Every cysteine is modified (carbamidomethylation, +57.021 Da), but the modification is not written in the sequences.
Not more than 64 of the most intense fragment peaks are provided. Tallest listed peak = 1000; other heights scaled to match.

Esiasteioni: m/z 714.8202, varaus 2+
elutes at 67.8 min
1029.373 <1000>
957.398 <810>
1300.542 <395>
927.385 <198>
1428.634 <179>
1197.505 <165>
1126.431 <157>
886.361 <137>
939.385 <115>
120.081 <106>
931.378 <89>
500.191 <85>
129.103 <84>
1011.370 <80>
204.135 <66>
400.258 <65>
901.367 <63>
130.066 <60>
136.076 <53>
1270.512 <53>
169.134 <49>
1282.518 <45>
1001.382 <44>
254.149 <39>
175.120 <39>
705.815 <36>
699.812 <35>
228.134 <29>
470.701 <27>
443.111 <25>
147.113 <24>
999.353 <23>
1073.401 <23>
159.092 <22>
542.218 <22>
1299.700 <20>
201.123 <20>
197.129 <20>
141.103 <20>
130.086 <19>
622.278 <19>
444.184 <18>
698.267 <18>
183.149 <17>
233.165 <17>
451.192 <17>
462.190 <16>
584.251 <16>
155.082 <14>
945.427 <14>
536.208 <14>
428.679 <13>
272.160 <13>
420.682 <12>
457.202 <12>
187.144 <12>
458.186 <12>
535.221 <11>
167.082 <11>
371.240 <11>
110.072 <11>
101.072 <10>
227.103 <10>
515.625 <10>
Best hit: no confident match
Neutral mass: 1427.626 Da

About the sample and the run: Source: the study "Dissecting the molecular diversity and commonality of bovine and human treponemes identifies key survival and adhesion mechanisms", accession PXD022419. The digestion used trypsin. These spectra were measured on Q Exactive.